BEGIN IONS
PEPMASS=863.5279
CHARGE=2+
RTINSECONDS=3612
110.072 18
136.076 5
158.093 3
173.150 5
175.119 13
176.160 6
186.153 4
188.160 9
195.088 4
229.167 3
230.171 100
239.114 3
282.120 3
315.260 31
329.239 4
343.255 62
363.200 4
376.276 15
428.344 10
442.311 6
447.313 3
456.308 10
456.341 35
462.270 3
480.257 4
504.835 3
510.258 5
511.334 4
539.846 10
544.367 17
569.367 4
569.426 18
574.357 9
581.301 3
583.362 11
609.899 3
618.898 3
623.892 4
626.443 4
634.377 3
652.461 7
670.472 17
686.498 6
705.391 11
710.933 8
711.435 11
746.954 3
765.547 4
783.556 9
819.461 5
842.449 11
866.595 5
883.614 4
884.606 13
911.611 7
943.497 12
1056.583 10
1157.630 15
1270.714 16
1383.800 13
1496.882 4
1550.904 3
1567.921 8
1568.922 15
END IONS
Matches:
* (tmt)-LILTLTHGSVVSTR 99%
Modified residues: a TMT 6/10/11-plex tag on the N-terminus | Chemical formula: C74[13C]4H137N20[15N]O22 | Calculated mass: 1725.0352 Da | Mass error: +3.5 ppm | Share of listed intensity explained: 72% | Bond coverage: 12 of 13 | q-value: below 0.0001 | From protein: Fatty acid-binding protein, heart (Fabp3, P11404) | Residues: 114-127 | Species: Mus musculus
Ion assignments: y1 +R at 175.119, y3 +ST at 363.200, y4 +V at 462.270, y7 +GSV at 705.391, y8 +H at 842.449, y9 +T at 943.497, y10 +L at 1056.583, y11 +T at 1157.630, y12 +L at 1270.714, y13 +I at 1383.800, b1 +(tmt)-L at 343.255, b2 +I at 456.341, b3 +L at 569.426, b4 +T at 670.472, b5 +L at 783.556, b6 +T at 884.606, b7++ +H at 511.334, b8++ +G at 539.846, b9++ +S at 583.362, y1-NH3 at 158.093, b4-H2O at 652.461, b5-H2O at 765.547, b6-H2O at 866.595, b9-H2O++ at 574.357, b10-H2O++ at 623.892, a1 at 315.260, a2 at 428.344, int(HG) at 195.088, int(TH) at 239.114, int(HGS) at 282.120, imm. H at 110.072, tag ion at 230.171

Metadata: The sample analysed here came from Mus musculus. Sample details: material: skeletal muscle. The proteins had been digested by trypsin. Data acquired on Q Exactive HF.